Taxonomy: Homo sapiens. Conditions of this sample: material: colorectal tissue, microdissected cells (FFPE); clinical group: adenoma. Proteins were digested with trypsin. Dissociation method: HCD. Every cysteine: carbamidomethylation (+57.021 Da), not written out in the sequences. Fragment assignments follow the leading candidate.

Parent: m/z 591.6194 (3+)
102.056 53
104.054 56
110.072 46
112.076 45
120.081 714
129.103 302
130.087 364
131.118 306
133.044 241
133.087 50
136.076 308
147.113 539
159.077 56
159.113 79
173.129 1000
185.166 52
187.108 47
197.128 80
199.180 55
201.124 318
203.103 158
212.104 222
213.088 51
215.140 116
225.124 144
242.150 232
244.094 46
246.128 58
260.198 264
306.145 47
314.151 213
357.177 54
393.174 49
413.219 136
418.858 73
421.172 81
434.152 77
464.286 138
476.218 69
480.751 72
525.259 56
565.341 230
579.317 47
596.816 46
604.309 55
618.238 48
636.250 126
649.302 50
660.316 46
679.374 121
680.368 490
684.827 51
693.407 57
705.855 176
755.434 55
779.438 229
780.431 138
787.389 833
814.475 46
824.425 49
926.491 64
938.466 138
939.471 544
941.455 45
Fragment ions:
147.11 → y1 +K
260.20 → y2 +I
464.29 → y4 +GF
565.34 → y5 +T
680.37 → y6 +N(+0.98)
779.44 → y7 +V
926.49 → y8 +F
705.86 → y12²⁺
203.10 → b2 +TT
476.22 → b4 +CL
636.25 → b5 +C
129.10 → y1-H2O
130.09 → y1-NH3
618.24 → b5-H2O
306.15 → int(TGF)
421.17 → int(N(+0.98)TGF)
434.15 → int(CLC)
120.08 → Imm-F
133.04 → Imm-C(cam)
Candidate peptides:
* TTCLCPNFVN(+0.98)TGFIK, probability 99%
Molecular formula: C78H121N19O24S2 | Calculated mass: 1771.8273 Da | Error: +5.1 ppm | Share of listed intensity explained: 41% | Cleavages seen: 11 of 14 | Species: Homo sapiens | Neutral mass: 1771.836 Da | Residues the ladder does not order: P6-N7, G12-F13